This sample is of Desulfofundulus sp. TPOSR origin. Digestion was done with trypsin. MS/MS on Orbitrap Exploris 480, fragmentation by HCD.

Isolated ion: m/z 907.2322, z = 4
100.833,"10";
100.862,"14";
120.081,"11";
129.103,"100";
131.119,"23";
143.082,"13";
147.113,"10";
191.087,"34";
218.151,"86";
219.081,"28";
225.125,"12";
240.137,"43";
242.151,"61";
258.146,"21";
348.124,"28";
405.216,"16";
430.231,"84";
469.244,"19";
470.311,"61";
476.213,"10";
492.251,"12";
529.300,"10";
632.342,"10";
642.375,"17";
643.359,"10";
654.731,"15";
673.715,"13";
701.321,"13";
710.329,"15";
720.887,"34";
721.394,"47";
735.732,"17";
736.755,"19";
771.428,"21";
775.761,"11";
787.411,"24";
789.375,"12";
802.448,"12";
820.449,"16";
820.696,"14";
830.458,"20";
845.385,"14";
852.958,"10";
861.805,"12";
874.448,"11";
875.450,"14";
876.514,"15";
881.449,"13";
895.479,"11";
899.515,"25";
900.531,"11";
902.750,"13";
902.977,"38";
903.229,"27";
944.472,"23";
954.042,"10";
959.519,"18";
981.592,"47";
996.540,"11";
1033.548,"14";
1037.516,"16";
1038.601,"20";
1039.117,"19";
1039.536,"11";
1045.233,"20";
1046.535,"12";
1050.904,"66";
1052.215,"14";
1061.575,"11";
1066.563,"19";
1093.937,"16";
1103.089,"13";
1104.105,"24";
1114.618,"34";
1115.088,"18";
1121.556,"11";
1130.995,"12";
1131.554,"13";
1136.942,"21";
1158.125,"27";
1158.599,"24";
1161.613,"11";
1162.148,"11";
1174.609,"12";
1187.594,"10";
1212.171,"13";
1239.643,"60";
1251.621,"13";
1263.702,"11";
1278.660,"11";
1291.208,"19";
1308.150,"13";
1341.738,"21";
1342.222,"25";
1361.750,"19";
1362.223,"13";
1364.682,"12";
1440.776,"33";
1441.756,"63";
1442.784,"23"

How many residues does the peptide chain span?
33 residues long.

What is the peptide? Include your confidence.
SMEKPGTNVTGTTDMNPIKEQLQLLKELVPDAK
Confidence: confident, 99%

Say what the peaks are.
129.103 y_1-H2O, 147.113 y_1, 191.087 a_2, 218.151 y_2, 219.081 b_2, 240.137 int(VTG-H2O), 258.146 int(VTG), 348.124 b_3, 430.231 y_4, 469.244 int(PGTNV), 476.213 b_4, 529.300 y_5, 642.375 y_6, 654.731 y_17³⁺, 701.321 b_14-H2O²⁺, 710.329 b_14²⁺, 771.428 y_7, 820.449 y_30⁴⁺, 820.696 y_30⁴⁺+i, 845.385 b_8, 876.514 y_15²⁺, 899.515 y_8, 902.977 precursor-NH3⁴⁺, 903.229 precursor-NH3⁴⁺+i, 981.592 y_17²⁺, 1038.601 y_18²⁺, 1050.904 y_29³⁺, 1212.171 y_21²⁺, 1291.208 y_23²⁺, 1341.738 y_24²⁺